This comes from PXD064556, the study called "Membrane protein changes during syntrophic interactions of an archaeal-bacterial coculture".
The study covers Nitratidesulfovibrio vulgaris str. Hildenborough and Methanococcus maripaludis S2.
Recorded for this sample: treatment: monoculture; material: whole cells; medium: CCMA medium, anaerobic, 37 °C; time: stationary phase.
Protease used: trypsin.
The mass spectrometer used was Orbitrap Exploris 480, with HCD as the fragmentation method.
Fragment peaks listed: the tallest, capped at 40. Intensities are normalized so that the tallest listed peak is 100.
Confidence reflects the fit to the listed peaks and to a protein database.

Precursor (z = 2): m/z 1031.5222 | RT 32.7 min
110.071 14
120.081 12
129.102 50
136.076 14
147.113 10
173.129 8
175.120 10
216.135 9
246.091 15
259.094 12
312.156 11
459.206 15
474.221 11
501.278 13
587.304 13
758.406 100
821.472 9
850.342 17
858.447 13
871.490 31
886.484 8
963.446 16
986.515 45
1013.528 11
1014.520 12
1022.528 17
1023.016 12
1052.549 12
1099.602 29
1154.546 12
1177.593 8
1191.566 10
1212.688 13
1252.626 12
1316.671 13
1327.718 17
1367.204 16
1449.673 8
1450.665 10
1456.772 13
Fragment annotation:
ion	m/z
y1	147.113
y6	758.406
y7	871.490
y8	986.515
y9	1099.602
y10	1212.688
y11	1327.718
y12	1456.772
b4	459.206
b7	850.342
b8	963.446
y1-H2O	129.102
b3-H2O	312.156
a2	173.129
prec-NH3^2	1023.016
int EE	259.094
immonium F	120.081
Sequence: VTEEFEDLIDIPKEEQK
Confidence in the match: 99%
Mods: none
Mass error: +7.0 ppm
Matched intensity: 60%
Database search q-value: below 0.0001
Taxon: Methanococcus maripaludis
Precursor neutral mass: 2061.030 Da
Residues whose order the peaks leave open: V1-E4, P12-Q16